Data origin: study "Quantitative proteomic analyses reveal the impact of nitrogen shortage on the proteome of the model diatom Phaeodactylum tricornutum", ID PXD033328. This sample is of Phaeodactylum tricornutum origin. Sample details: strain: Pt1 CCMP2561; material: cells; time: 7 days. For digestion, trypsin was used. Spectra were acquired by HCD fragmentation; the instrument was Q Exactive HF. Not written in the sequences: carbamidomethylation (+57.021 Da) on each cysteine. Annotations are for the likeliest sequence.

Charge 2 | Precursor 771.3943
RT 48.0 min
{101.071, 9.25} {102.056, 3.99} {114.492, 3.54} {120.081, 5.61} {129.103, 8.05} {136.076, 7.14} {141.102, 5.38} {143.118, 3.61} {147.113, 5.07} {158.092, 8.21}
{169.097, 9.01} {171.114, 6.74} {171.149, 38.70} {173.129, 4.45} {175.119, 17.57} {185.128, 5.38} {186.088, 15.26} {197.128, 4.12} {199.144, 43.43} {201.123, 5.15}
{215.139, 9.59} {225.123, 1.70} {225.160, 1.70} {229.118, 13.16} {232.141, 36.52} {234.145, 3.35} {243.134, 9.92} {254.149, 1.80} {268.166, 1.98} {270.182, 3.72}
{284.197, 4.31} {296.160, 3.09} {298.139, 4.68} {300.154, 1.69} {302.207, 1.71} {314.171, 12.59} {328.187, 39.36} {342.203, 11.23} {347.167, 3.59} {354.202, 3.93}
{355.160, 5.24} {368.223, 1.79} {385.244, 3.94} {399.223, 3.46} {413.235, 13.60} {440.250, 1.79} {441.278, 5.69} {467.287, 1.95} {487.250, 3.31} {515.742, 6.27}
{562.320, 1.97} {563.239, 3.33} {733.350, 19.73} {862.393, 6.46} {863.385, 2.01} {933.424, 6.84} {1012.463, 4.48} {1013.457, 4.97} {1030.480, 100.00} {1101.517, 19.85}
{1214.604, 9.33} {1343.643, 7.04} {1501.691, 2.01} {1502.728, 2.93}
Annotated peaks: y1 (175.12); y2 (232.14); y3 (347.17); y5 (563.24); y7 (733.35); y8 (862.39); y9 (933.42); y10 (1030.48); y10^2 (515.74); y11 (1101.52); y12 (1214.60); y13 (1343.64); b2 (199.14); b3 (328.19); y1-17 (158.09); y10-18 (1012.46); y10-17 (1013.46); a2 (171.15); internal AP-28 (141.10); internal GL-28 (143.12); internal AP (169.10); internal GL (171.11); internal LS-28 (173.13); internal LA (185.13); internal LS (201.12); internal EL-28 (215.14); internal EL-18 (225.12); internal VE (229.12); internal EL (243.13); internal ELA-18 (296.16); internal PAE (298.14); internal EGL (300.15); internal ELA (314.17); internal VEL (342.20); internal PAEG (355.16); imm(E) (102.06)
Candidate sequences:
- VVELAPAEGLSEDGR	firm, 99%
Formula: C65H108N18O25; Precursor mass error: +0.5 ppm; From protein: pyruvate carboxylase (PYC1, B7GBG1); Protein positions: 331-345; Organism: Phaeodactylum tricornutum; Order taken from the database: G9-L10, S11-E12